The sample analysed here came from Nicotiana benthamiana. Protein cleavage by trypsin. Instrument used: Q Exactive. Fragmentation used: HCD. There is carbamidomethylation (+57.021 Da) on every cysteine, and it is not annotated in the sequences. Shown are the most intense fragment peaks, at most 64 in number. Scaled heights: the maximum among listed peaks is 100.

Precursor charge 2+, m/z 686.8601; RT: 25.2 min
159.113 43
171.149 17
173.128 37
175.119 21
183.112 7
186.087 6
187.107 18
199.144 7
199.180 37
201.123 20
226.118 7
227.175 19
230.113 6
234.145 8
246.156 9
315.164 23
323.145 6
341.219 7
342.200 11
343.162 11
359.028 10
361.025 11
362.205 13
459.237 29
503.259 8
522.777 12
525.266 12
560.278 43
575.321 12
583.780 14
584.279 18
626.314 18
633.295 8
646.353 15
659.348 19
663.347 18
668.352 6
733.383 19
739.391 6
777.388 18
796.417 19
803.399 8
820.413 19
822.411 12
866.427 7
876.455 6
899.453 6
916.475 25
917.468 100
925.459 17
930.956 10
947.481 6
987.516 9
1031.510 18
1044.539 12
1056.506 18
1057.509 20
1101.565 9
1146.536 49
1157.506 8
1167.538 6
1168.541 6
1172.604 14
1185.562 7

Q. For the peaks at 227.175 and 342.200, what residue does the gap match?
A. gap=115.025; residue=aspartate (D); residue mass=115.027

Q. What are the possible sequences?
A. ILDNPSSASEALR (0.99)

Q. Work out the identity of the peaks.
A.
175.12  y1
199.18  a2
227.18  b2
315.16  y6-NH3(2+)
342.20  b3
343.16  internal LDN
459.24  y9(2+)
646.35  y6
733.38  y7
820.41  y8
899.45  y9-H2O
917.47  y9
1031.51  y10
1146.54  y11

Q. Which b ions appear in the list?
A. b2 and b3.

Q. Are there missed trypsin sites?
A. No missed sites.